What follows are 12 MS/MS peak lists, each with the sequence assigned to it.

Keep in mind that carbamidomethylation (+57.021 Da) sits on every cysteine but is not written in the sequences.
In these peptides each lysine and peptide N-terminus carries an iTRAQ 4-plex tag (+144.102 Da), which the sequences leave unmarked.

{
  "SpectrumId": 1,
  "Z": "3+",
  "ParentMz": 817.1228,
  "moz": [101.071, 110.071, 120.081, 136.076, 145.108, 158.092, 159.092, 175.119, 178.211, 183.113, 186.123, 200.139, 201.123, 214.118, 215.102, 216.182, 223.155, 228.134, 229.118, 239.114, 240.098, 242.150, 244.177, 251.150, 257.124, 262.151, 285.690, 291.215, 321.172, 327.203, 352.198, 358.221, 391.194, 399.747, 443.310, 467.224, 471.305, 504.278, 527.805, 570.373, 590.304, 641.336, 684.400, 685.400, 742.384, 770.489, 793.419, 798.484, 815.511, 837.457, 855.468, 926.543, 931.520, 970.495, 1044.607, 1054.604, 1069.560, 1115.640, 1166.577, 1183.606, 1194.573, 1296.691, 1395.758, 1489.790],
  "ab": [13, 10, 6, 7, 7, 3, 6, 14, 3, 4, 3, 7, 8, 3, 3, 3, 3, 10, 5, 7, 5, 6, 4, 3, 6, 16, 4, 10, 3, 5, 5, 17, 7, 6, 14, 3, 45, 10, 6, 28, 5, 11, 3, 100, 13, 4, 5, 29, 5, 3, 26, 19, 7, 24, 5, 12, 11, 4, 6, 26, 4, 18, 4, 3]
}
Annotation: immonium Q = 101.071 | immonium H = 110.071 | tag ion = 145.108 | y1-NH3 = 158.092 | y1 = 175.119 | int NV-CO = 186.123 | int NI-CO = 200.139 | int DL-CO = 201.123 | int NV = 214.118 | int VD = 215.102 | a1 = 216.182 | int HI-CO = 223.155 | int NI = 228.134 | int DL = 229.118 | int TH = 239.114 | int LQ = 242.150 | b1 = 244.177 | int HI = 251.150 | int QQ = 257.124 | y2 = 262.151 | y5^2 = 321.172 | int NIV = 327.203 | int LTH = 352.198 | b2 = 358.221 | y3 = 391.194 | a3 = 443.310 | int DLTH = 467.224 | b3 = 471.305 | y4 = 504.278 | b4 = 570.373 | y5 = 641.336 | b5 = 685.400 | y6 = 742.384 | a6 = 770.489 | b6 = 798.484 | y7-H2O = 837.457 | y7 = 855.468 | b7 = 926.543 | y8 = 970.495 | b8 = 1054.604 | y9 = 1069.560 | y10-NH3 = 1166.577 | y10 = 1183.606 | y11 = 1296.691 | y12 = 1395.758
Top hit: VNIVDLQQVINVDLTHIESR (99%)
Chemical formula: C104[13C]3H181N30[15N]O34; Theoretical neutral mass: 2448.3458 Da; Cleavages seen: 19 of 19; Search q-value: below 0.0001

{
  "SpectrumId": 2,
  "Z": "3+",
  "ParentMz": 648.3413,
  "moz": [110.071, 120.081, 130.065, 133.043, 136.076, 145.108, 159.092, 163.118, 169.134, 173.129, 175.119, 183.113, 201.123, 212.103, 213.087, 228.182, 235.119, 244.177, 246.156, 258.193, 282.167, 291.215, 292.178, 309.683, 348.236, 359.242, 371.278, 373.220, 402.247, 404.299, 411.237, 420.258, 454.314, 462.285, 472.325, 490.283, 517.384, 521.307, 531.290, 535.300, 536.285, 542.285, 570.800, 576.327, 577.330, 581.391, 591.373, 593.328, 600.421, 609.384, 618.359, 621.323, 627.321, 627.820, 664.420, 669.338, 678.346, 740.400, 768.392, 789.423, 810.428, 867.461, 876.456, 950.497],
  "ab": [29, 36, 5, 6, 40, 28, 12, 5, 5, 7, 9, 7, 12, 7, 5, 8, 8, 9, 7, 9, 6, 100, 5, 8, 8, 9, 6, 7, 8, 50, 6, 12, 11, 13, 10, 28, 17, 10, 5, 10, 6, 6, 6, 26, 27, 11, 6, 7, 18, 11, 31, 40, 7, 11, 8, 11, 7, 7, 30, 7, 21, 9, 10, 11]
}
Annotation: immonium F = 120.081 | tag ion = 145.108 | int VT-CO = 173.129 | int VT-H2O = 183.113 | int VT = 201.123 | int NP = 212.103 | b1 = 246.156 | y1 = 291.215 | y4^2 = 309.683 | b2 = 359.242 | y2-H2O = 402.247 | y2 = 420.258 | a3 = 462.285 | b3 = 490.283 | y3 = 521.307 | a4 = 593.328 | y4 = 618.359 | b4 = 621.323 | a5 = 740.400 | b5 = 768.392 | y6 = 789.423 | b6 = 867.461 | y7 = 876.456 | b7-H2O = 950.497
Top hit: TLMMFVTVSGNPTEK (90%)
Chemical formula: C80[13C]6H143N19[15N]2O25S2; Theoretical neutral mass: 1942.0147 Da; Cleavages seen: 12 of 14; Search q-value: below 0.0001

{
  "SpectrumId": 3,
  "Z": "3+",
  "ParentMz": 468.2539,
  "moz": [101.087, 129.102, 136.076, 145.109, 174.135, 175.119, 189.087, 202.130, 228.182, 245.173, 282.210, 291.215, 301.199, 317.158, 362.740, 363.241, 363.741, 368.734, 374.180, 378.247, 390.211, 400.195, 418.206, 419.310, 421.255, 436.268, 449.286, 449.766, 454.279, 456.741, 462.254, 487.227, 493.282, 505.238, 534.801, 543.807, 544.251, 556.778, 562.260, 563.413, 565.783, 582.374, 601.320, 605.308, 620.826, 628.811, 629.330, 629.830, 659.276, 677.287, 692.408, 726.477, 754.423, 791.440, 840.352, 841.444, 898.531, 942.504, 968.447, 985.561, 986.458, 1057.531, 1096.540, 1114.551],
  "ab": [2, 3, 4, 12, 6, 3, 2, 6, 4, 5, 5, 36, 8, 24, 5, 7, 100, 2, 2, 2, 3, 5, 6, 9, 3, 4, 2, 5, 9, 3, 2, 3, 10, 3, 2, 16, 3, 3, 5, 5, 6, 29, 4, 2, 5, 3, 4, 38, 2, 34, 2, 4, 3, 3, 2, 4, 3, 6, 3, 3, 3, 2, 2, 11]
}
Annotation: immonium Y = 136.076 | tag ion = 145.109 | a1 = 174.135 | int TS = 189.087 | b1 = 202.130 | y2^2 = 282.210 | y1 = 291.215 | b2 = 317.158 | y3^2 = 363.741 | a3 = 390.211 | b3-H2O = 400.195 | b3 = 418.206 | y4^2 = 421.255 | int YK = 436.268 | y5^2 = 449.766 | p-H2O^3 = 462.254 | b4-H2O = 487.227 | y6^2 = 493.282 | b4 = 505.238 | y7-H2O^2 = 534.801 | y7^2 = 543.807 | b5-H2O = 544.251 | b8^2 = 556.778 | b5 = 562.260 | y2 = 563.413 | y8^2 = 601.320 | b6-H2O = 659.276 | b6 = 677.287 | y3 = 726.477 | b7 = 840.352 | y5 = 898.531 | y6 = 985.561
Top hit: GDTSGDYKK (99%)
Chemical formula: C52[13C]9H99N14[15N]3O20; Theoretical neutral mass: 1401.7465 Da; Cleavages seen: 8 of 8; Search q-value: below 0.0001

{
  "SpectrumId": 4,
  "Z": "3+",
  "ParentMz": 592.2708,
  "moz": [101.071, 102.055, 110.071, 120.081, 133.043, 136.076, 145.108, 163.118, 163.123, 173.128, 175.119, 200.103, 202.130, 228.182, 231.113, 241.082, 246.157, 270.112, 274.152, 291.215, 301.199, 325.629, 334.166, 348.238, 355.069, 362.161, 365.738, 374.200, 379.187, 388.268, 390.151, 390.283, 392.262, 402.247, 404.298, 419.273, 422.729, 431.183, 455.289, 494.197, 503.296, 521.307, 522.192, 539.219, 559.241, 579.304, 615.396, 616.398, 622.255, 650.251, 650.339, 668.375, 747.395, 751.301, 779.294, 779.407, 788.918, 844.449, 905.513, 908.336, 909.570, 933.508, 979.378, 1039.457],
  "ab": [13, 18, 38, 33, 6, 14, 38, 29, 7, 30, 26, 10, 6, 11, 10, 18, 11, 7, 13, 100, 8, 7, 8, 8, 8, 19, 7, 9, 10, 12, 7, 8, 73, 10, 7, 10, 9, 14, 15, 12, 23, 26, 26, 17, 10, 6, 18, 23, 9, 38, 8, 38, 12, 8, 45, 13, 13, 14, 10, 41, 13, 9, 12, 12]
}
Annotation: immonium Q = 101.071 | immonium E = 102.055 | immonium F = 120.081 | immonium C(cam) = 133.043 | tag ion = 145.108 | int AQ = 200.103 | b1 = 202.130 | y1 = 291.215 | a2 = 334.166 | b2 = 362.161 | y2 = 392.262 | a3 = 494.197 | y3-H2O = 503.296 | y3 = 521.307 | b3 = 522.192 | a4 = 622.255 | b4 = 650.251 | y4 = 668.375 | a5 = 751.301 | b5 = 779.294 | y5-NH3 = 779.407 | b6 = 908.336 | b7 = 979.378
Top hit: GCCQEEAQFETK (99%)
Chemical formula: C67[13C]6H115N19[15N]2O26S2; Theoretical neutral mass: 1773.7906 Da; Cleavages seen: 11 of 11; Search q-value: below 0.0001

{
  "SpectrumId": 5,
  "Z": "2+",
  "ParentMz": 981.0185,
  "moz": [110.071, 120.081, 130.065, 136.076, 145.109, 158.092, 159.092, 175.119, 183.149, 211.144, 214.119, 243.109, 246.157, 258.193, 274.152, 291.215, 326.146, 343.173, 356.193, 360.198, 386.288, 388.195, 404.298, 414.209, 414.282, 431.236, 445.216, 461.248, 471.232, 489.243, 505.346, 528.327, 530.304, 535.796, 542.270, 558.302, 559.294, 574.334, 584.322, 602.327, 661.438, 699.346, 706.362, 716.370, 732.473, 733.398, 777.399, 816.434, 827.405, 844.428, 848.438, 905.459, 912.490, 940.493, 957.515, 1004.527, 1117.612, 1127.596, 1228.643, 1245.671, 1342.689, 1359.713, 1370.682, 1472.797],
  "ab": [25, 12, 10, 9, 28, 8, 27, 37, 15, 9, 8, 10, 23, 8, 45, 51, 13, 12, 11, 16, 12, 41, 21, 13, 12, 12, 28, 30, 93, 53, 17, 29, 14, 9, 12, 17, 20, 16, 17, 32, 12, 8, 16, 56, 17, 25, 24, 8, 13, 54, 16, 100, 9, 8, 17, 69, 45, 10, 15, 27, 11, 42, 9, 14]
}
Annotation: immonium F = 120.081 | tag ion = 145.109 | y1-NH3 = 158.092 | y1 = 175.119 | int NQ = 243.109 | a1 = 246.157 | b1 = 274.152 | y3-NH3 = 343.173 | int LNQ = 356.193 | y3 = 360.198 | b2 = 388.195 | y4-NH3 = 414.209 | y4 = 431.236 | a3 = 461.248 | b3-H2O = 471.232 | b3 = 489.243 | y6-NH3 = 542.270 | y6 = 559.294 | a4 = 574.334 | b4-H2O = 584.322 | b4 = 602.327 | b5-NH3 = 699.346 | y7 = 706.362 | b5 = 716.370 | y8 = 777.399 | a6 = 816.434 | b6-NH3 = 827.405 | b6 = 844.428 | y9 = 848.438 | y10 = 905.459 | b7-NH3 = 940.493 | b7 = 957.515 | y11 = 1004.527 | y12 = 1117.612 | y13-NH3 = 1228.643 | y13 = 1245.671 | y14-NH3 = 1342.689 | y14 = 1359.713 | y15 = 1472.797
Top hit: ENTLNQLVGAAFGAAGQR (99%)
Chemical formula: C81[13C]3H137N26[15N]O27; Theoretical neutral mass: 1960.0248 Da; Cleavages seen: 15 of 17; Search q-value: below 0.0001

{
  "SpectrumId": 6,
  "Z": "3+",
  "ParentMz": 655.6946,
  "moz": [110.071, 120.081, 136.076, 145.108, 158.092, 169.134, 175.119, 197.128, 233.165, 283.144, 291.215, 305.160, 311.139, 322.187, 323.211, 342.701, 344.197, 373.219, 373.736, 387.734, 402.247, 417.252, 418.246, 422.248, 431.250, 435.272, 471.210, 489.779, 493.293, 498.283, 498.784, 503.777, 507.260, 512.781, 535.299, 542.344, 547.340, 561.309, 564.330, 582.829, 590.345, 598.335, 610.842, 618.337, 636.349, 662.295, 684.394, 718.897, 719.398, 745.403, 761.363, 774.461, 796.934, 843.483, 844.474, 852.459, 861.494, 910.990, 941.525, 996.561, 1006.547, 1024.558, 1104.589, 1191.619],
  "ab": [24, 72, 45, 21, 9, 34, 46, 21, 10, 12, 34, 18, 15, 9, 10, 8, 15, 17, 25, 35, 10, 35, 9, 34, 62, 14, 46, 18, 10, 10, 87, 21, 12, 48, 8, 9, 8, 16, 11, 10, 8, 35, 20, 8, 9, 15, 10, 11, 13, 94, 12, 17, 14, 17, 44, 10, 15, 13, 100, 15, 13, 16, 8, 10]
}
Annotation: immonium F = 120.081 | immonium Y = 136.076 | tag ion = 145.108 | y1-NH3 = 158.092 | int PV-CO = 169.134 | y1 = 175.119 | int PV = 197.128 | int FY-CO = 283.144 | y2-NH3 = 305.160 | int FY = 311.139 | y2 = 322.187 | b3^2 = 323.211 | int PVF = 344.197 | b2 = 373.219 | b4^2 = 387.734 | int KE = 402.247 | y3-NH3 = 418.246 | b5-H2O^2 = 422.248 | b5^2 = 431.250 | y3 = 435.272 | b6-H2O^2 = 503.777 | int YPVF = 507.260 | b6^2 = 512.781 | b7^2 = 561.309 | y4 = 598.335 | b8^2 = 610.842 | y5 = 745.403 | b4 = 774.461 | y11^2 = 796.934 | b5-H2O = 843.483 | y6 = 844.474 | b5 = 861.494 | y7 = 941.525 | a6 = 996.561 | b6-H2O = 1006.547 | b6 = 1024.558 | y8 = 1104.589 | y9 = 1191.619
Top hit: LDKESYPVFYLFR (99%)
Chemical formula: C90[13C]6H141N19[15N]2O23; Theoretical neutral mass: 1964.0651 Da; Cleavages seen: 11 of 12; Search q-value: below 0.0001

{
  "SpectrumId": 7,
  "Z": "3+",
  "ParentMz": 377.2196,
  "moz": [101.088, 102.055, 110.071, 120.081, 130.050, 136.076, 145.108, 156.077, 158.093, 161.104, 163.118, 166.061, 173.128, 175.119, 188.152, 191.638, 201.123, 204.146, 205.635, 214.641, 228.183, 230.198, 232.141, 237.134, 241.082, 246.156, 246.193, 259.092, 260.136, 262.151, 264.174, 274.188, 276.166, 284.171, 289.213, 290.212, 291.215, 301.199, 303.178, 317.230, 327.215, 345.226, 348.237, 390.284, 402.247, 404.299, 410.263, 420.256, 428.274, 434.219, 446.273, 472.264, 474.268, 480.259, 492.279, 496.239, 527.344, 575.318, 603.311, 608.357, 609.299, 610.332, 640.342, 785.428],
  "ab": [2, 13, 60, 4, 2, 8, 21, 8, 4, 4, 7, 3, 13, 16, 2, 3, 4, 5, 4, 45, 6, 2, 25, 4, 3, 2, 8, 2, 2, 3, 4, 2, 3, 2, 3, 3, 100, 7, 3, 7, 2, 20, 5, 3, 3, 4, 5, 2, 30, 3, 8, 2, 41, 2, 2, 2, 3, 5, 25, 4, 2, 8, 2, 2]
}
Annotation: immonium E = 102.055 | immonium H = 110.071 | tag ion = 145.108 | a1 = 204.146 | y2^2 = 214.641 | b1 = 232.141 | int VH = 237.134 | int EE-H2O = 241.082 | int EE = 259.092 | y3^2 = 264.174 | y1-NH3 = 274.188 | y1 = 291.215 | a2 = 317.230 | b2-H2O = 327.215 | b2 = 345.226 | y2-H2O = 410.263 | y2 = 428.274 | a3 = 446.273 | b3 = 474.268 | y3 = 527.344 | a4 = 575.318 | b4 = 603.311 | y5 = 785.428
Top hit: SIEEVHK (99%)
Chemical formula: C44[13C]6H84N12[15N]2O15; Theoretical neutral mass: 1128.6383 Da; Cleavages seen: 6 of 6; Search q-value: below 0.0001

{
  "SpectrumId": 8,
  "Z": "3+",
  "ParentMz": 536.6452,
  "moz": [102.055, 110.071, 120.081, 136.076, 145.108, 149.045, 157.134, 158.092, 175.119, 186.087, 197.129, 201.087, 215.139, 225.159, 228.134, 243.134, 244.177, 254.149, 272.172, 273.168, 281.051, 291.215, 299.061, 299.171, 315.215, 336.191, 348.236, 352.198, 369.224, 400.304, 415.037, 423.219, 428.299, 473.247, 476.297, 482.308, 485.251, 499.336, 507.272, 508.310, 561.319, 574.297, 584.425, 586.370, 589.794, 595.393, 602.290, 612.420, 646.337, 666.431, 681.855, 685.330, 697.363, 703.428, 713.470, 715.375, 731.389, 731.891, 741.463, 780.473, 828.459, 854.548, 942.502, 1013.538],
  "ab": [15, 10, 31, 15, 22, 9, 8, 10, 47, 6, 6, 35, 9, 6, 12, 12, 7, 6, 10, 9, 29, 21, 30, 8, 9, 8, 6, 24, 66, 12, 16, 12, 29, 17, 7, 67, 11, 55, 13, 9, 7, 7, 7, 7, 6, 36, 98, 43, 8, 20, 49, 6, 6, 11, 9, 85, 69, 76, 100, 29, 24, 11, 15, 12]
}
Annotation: immonium E = 102.055 | tag ion = 145.108 | y1-NH3 = 158.092 | y1 = 175.119 | y2 = 272.172 | b1 = 273.168 | int LNA = 299.171 | y3-NH3 = 352.198 | y3 = 369.224 | b3 = 473.247 | y4 = 482.308 | a4 = 574.297 | y5 = 595.393 | b4 = 602.290 | y6 = 666.431 | b5-H2O = 697.363 | b5 = 715.375 | y7 = 780.473 | b6 = 828.459 | b7 = 942.502 | b8 = 1013.538
Top hit: QAEEILNAILPPR (99%)
Chemical formula: C69[13C]3H122N19[15N]O21; Theoretical neutral mass: 1606.9164 Da; Cleavages seen: 11 of 12; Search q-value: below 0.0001

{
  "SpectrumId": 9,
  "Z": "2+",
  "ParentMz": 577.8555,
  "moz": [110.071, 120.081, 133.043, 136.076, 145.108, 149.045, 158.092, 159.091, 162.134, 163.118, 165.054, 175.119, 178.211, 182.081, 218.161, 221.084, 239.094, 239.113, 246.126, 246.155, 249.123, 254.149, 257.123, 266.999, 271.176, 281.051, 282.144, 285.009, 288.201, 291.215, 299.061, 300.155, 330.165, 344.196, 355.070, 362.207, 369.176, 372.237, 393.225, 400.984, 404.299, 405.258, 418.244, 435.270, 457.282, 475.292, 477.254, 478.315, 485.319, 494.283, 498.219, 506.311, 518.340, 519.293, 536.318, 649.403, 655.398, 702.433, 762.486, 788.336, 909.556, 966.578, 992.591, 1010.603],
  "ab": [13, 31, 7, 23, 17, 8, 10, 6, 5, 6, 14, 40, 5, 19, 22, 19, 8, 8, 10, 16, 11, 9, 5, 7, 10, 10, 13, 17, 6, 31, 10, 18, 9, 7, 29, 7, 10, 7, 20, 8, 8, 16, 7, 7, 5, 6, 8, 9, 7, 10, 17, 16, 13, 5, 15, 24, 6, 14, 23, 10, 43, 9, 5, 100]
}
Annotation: immonium F = 120.081 | tag ion = 145.108 | y1-NH3 = 158.092 | y1 = 175.119 | a1 = 218.161 | b1 = 246.155 | y2-NH3 = 271.176 | y2 = 288.201 | int LTF-H2O = 344.196 | int LTF = 362.207 | b2 = 393.225 | y3-NH3 = 418.244 | y3 = 435.270 | int FILT = 475.292 | a3 = 478.315 | b3 = 506.311 | y4-NH3 = 519.293 | y4 = 536.318 | y5 = 649.403 | b5-H2O = 702.433 | y6 = 762.486 | y7 = 909.556
Top hit: TFILTFIR (99%)
Chemical formula: C54[13C]3H91N12[15N]O12; Theoretical neutral mass: 1153.6981 Da; Cleavages seen: 7 of 7; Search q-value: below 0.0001

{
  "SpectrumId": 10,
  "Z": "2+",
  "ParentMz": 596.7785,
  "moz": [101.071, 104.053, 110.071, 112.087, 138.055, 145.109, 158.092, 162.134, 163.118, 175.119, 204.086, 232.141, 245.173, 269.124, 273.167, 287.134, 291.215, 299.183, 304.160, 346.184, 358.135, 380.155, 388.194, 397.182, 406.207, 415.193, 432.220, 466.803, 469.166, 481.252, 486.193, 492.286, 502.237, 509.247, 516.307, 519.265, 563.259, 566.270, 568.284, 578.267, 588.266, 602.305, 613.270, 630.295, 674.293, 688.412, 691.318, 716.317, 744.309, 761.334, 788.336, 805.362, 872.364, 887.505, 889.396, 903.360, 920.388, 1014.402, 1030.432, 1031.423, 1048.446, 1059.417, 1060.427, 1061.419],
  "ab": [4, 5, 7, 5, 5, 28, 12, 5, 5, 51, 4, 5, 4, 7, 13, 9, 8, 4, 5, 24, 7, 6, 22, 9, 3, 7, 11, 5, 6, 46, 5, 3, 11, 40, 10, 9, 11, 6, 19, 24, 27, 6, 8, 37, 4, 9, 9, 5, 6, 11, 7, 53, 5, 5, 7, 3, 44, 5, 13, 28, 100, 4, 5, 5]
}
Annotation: immonium Q = 101.071 | immonium M = 104.053 | immonium R-NH3 = 112.087 | tag ion = 145.109 | y1-NH3 = 158.092 | y1 = 175.119 | a1 = 245.173 | b1 = 273.167 | y2-NH3 = 287.134 | y2 = 304.160 | int DNQ = 358.135 | b2 = 388.194 | y3-NH3 = 415.193 | y3 = 432.220 | b3 = 502.237 | y4 = 563.259 | p-NH3^2 = 588.266 | a4 = 602.305 | b4-NH3 = 613.270 | b4 = 630.295 | y5-NH3 = 674.293 | y5 = 691.318 | b5-NH3 = 744.309 | b5 = 761.334 | y6-NH3 = 788.336 | y6 = 805.362 | b6-NH3 = 872.364 | b6 = 889.396 | y7-NH3 = 903.360 | y7 = 920.388
Top hit: QDNQMQER (99%)
Chemical formula: C43[13C]3H77N16[15N]O18S; Theoretical neutral mass: 1191.5424 Da; Cleavages seen: 7 of 7; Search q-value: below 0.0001

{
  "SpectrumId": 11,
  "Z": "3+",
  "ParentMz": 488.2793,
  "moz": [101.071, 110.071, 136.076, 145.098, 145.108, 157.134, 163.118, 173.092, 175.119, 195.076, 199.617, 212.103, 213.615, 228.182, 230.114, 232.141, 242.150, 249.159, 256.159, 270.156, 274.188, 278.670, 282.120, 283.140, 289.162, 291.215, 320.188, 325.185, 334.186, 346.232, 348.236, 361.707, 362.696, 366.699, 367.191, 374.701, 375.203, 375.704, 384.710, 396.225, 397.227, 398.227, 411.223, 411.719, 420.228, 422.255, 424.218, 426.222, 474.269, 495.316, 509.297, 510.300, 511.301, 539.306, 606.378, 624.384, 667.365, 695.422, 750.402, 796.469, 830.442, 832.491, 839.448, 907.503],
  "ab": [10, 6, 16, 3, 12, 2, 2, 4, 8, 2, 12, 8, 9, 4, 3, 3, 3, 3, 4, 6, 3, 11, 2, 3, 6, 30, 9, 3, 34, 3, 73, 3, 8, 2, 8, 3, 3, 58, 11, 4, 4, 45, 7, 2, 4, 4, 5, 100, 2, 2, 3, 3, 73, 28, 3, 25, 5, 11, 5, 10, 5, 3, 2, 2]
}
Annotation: immonium Q = 101.071 | immonium H = 110.071 | immonium Y = 136.076 | int TA-CO = 145.098 | tag ion = 145.108 | int TA = 173.092 | int QT-H2O = 212.103 | b3^2 = 213.615 | int QT = 230.114 | b1 = 232.141 | int IQ = 242.150 | b4^2 = 270.156 | y1-NH3 = 274.188 | b2 = 289.162 | y1 = 291.215 | b5^2 = 334.186 | y2 = 348.236 | b6-H2O^2 = 375.704 | b6^2 = 384.710 | a3 = 398.227 | b7-H2O^2 = 411.223 | b7-NH3^2 = 411.719 | b7^2 = 420.228 | b3 = 426.222 | y8-H2O^2 = 510.300 | y3 = 511.301 | b4 = 539.306 | y4-H2O = 606.378 | y4 = 624.384 | b5 = 667.365 | y5 = 695.422 | b6-H2O = 750.402 | y6 = 796.469 | b7 = 839.448 | y7-NH3 = 907.503
Top hit: SGHIQTALYGK (99%)
Chemical formula: C60[13C]6H107N17[15N]2O18; Theoretical neutral mass: 1461.8183 Da; Cleavages seen: 10 of 10; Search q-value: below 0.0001

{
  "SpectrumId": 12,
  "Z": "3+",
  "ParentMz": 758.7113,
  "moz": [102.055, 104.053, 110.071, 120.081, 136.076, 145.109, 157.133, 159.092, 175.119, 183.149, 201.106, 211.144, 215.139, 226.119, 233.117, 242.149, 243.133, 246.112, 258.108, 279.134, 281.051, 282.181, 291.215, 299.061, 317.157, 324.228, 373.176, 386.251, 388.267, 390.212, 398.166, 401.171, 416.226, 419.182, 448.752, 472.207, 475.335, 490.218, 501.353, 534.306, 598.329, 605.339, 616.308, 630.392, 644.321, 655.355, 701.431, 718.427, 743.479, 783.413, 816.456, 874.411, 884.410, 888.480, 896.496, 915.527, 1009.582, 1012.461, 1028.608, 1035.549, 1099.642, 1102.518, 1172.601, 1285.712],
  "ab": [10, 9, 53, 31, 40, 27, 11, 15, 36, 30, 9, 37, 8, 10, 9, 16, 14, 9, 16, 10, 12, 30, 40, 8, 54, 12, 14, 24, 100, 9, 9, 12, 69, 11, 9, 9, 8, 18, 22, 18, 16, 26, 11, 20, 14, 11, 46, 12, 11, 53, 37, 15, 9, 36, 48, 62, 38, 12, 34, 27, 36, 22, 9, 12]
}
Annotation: immonium E = 102.055 | immonium M = 104.053 | immonium H = 110.071 | immonium F = 120.081 | tag ion = 145.109 | y1 = 175.119 | b2 = 317.157 | int PLL = 324.228 | b3 = 416.226 | b5 = 644.321 | b7 = 874.411 | y7 = 888.480 | y8 = 1035.549 | b9 = 1102.518 | y9 = 1172.601
Top hit: GDVPMTEIDHFMPLLMQR (90%)
Chemical formula: C97[13C]3H160N25[15N]O28S3; Theoretical neutral mass: 2273.1129 Da; Cleavages seen: 8 of 17; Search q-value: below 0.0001

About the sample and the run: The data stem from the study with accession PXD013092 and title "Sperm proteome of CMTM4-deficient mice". The sample material stems from Mus musculus. Experimental condition: material: sperm; itraq mix: Cmtm4 knockout and wild type. Proteolysis: trypsin. The instrument in this experiment was Q Exactive.